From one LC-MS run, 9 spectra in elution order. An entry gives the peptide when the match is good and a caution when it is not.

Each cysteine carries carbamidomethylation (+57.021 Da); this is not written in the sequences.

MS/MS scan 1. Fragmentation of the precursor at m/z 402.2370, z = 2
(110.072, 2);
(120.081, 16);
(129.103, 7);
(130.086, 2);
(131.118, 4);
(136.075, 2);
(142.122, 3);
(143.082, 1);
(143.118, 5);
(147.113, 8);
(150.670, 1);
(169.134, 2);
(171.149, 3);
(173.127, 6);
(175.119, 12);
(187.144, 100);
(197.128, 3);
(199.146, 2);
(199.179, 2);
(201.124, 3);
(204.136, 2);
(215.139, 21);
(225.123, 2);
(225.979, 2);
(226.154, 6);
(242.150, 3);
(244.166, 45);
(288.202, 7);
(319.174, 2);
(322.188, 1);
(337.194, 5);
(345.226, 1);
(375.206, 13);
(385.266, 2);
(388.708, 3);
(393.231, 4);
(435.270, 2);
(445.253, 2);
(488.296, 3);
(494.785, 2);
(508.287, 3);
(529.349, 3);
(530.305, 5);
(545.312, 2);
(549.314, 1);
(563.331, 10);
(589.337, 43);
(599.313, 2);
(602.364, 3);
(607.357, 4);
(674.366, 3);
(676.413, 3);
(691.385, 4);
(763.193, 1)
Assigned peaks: none made
Proposed sequence: no peptide assigned
Neutral mass: 802.459 Da

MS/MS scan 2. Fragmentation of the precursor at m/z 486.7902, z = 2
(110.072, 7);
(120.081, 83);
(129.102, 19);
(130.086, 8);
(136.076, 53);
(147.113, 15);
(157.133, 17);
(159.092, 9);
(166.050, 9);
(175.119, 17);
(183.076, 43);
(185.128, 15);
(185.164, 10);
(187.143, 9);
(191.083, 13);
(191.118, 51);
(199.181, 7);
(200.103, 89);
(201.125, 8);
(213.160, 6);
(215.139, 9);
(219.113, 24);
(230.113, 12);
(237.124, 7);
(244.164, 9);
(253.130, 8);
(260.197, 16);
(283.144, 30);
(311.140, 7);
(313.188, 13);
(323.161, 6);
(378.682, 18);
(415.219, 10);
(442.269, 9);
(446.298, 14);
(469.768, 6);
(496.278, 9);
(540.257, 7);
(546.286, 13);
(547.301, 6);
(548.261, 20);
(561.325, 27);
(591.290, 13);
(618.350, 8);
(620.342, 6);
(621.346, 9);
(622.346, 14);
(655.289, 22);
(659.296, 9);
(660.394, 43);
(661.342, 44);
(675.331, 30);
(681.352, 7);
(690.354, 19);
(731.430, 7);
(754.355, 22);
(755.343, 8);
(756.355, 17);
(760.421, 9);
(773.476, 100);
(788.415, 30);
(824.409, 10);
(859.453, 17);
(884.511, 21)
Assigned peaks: y1-H2O (129.102), y1-NH3 (130.086), y1 (147.113), b2-NH3 (183.076), b2 (200.103), y2-NH3 (201.125), b3 (313.188), y8-H2O^2 (442.269), y6 (660.394), y7 (773.476), y8-NH3 (884.511)
Proposed sequence: AQLLLESAK
Conf.: 65%
Neutral mass: 971.566 Da

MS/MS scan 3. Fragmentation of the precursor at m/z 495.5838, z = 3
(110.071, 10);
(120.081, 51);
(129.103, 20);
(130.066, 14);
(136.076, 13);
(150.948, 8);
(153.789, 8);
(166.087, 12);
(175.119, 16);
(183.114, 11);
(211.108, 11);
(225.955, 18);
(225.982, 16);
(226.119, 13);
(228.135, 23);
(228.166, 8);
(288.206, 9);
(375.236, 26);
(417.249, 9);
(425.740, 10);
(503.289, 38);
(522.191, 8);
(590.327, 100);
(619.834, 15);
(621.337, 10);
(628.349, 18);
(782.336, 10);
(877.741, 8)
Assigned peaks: imm(F) (120.081), imm(Y) (136.076), y1 (175.119), b2-NH3 (211.108), b2 (228.135), y3 (375.236), y8^2 (425.740), y5 (503.289), y6 (590.327), b6 (782.336)
Proposed sequence: LNYEDFLSGAVTR
Conf.: 98%
Precursor mass error: -0.8 ppm
Share of listed intensity explained: 58%
Backbone bonds with an ion: 7 of 12
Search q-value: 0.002
Neutral mass: 1483.730 Da
Order not fixed by the main ion series: L1-N2, Y3-D5, G9-A10, V11-T12

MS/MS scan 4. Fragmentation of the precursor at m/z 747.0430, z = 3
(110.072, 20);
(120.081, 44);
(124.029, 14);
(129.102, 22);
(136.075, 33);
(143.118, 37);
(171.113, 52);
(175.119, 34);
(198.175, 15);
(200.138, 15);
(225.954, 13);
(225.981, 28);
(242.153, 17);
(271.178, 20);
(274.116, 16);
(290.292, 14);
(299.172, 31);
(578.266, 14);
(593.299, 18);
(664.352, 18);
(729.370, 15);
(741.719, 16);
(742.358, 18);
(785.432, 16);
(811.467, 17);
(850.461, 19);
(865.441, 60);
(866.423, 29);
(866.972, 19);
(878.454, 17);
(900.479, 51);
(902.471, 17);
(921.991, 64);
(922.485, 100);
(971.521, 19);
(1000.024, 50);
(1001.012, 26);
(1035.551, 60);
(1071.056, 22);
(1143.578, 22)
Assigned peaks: none made
Proposed sequence: no peptide assigned
Neutral mass: 2238.107 Da

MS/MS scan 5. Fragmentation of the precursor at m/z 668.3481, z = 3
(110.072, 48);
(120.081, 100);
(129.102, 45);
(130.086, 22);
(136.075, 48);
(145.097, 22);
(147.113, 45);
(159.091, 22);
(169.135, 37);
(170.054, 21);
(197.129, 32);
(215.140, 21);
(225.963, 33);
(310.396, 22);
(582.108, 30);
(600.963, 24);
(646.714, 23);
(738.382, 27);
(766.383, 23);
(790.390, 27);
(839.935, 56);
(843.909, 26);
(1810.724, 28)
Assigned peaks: none made
Proposed sequence: unknown
Neutral mass: 2002.022 Da

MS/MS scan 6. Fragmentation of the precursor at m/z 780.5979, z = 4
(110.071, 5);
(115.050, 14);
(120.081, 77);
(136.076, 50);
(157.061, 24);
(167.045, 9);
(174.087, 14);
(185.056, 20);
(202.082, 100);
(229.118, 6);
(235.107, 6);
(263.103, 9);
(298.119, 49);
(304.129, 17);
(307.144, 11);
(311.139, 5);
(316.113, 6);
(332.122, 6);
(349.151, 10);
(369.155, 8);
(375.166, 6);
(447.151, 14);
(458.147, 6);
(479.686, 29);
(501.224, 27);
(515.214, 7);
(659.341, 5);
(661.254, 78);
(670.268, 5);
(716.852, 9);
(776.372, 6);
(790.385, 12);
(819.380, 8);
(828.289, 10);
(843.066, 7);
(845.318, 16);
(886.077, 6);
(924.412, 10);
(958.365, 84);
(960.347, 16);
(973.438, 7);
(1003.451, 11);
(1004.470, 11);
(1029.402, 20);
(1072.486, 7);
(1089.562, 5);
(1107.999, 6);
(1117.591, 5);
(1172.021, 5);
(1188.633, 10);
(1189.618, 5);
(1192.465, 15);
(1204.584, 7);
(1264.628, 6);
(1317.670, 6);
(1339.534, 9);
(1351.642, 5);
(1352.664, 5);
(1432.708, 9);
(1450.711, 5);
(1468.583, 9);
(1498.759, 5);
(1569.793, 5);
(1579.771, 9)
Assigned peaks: none made
Proposed sequence: no confident match
Neutral mass: 3118.362 Da

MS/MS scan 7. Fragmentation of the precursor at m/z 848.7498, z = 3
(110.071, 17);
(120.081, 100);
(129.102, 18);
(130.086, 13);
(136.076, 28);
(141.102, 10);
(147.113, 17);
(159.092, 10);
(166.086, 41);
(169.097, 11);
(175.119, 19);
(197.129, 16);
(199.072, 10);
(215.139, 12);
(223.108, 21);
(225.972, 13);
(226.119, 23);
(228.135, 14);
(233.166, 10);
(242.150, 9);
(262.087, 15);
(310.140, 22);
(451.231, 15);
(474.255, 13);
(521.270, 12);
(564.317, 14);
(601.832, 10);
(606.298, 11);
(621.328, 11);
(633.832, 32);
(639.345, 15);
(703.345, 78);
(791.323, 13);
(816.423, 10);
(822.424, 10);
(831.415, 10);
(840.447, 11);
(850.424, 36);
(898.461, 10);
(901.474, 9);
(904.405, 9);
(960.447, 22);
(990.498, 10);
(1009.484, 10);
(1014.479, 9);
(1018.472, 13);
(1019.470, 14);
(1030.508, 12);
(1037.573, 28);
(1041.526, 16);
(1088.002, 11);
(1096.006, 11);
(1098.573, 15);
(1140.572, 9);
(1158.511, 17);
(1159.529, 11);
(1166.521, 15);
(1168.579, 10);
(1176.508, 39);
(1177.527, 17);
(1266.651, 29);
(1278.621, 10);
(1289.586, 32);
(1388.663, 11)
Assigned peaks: imm(F) (120.081), y1-H2O (129.102), y1-NH3 (130.086), y1 (147.113), imm(W) (159.092), int(PAG) (226.119), int(PAGPQ) (451.231), y9^2 (521.270), int(PAGPQL) (564.317), y12-CH4SO^2 (601.832), y5 (606.298), y12^2 (633.832), y6-CH4SO (639.345), y6 (703.345), b6 (791.323), y7 (816.423), b7 (904.405), y9 (1041.526), y10 (1098.573), y12 (1266.651), b10 (1278.621)
Proposed sequence: IWCEAMLNFLPAGPQLPPM[Oxidation]QSK
Conf.: 90%
Precursor mass error: -3.9 ppm
Share of listed intensity explained: 41%
Backbone bonds with an ion: 9 of 21
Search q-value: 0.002
Neutral mass: 2543.228 Da
Order not fixed by the main ion series: I1-M6, N8-L10, P11-A12, P14-Q15, P18-S21

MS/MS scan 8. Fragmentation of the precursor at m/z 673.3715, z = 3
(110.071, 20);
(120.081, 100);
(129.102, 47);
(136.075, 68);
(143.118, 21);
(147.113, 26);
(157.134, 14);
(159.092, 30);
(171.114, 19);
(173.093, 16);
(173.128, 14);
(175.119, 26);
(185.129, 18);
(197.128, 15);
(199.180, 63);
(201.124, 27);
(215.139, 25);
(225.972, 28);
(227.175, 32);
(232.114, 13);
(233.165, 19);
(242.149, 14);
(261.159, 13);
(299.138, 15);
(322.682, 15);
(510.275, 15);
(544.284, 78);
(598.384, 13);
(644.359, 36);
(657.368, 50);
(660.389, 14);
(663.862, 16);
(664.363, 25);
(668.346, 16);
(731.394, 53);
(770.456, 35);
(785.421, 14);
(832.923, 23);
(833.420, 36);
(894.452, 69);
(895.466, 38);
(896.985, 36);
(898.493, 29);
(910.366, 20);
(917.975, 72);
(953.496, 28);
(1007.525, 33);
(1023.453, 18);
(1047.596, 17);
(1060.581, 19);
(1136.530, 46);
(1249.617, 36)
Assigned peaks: y1-H2O (129.102), imm(Y) (136.075), y1 (147.113), b2 (173.093), y6^2 (322.682), y6 (644.359), y7 (731.394), y8 (894.452), b9 (898.493), y9 (1007.525)
Proposed sequence: ATEIALELGLLYSPSEALK
Conf.: 90%
Precursor mass error: -2.8 ppm
Share of listed intensity explained: 25%
Backbone bonds with an ion: 7 of 18
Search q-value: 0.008
Neutral mass: 2017.093 Da
Order not fixed by the main ion series: A1-T2, E3-G9, P14-L18

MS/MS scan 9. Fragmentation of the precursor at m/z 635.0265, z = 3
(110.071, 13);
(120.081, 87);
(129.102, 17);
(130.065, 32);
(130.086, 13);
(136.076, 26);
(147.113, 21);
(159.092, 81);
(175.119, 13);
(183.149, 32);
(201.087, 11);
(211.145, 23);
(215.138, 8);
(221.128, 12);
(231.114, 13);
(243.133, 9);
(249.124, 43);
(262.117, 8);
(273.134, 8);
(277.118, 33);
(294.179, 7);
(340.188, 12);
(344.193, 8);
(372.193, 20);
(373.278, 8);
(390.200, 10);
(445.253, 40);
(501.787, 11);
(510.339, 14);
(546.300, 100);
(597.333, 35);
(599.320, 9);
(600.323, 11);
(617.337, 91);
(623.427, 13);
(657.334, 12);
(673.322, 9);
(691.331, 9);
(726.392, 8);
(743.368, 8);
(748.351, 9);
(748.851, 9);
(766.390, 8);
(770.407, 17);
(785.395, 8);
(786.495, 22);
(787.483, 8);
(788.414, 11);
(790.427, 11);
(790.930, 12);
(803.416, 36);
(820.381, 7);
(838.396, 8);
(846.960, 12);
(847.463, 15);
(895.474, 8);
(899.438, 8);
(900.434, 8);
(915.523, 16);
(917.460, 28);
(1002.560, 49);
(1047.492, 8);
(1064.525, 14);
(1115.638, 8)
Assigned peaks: none made
Proposed sequence: not identified
Neutral mass: 1902.058 Da

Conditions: The sample material stems from Scophthalmus maximus. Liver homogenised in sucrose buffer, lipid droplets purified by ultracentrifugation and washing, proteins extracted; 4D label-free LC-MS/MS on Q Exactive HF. Sample conditions: material: liver lipid droplets; time: 48 hours post-injection; treatment: PBS injection (control). Digestion enzyme: trypsin. For these measurements the instrument was Q Exactive HF and fragmentation was done by HCD.